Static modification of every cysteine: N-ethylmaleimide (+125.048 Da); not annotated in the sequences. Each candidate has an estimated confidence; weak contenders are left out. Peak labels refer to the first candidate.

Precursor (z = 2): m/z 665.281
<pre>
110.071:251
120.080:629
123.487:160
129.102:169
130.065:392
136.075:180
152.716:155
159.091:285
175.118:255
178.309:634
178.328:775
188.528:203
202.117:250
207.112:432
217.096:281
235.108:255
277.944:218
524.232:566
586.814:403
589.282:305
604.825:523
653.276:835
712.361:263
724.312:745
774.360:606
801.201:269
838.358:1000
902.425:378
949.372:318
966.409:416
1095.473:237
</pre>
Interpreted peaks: imm F 120.080; y1 175.118; a2 207.112; b2-18 217.096; b2 235.108; y4 524.232; y5 653.276; y6 724.312; y7-64 774.360; y7 838.358; y8-17 949.372; y8 966.409; y9 1095.473
ID: FSEQNAEMM(ox)AR
Confidence: likely, 65%
Next best: FSEQNAEM(ox)MAR (long shot, 35%)
The fragments leave the site open.
Taxon: Rhodotorula toruloides

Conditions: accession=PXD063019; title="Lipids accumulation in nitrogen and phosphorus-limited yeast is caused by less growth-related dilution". The study's record names Yarrowia lipolytica and Rhodotorula toruloides. The sample: strain: IFO0880; material: cells; method: label-free data-dependent acquisition, Orbitrap Fusion Lumos. Peptides were produced with trypsin as the protease. Fragmented using HCD.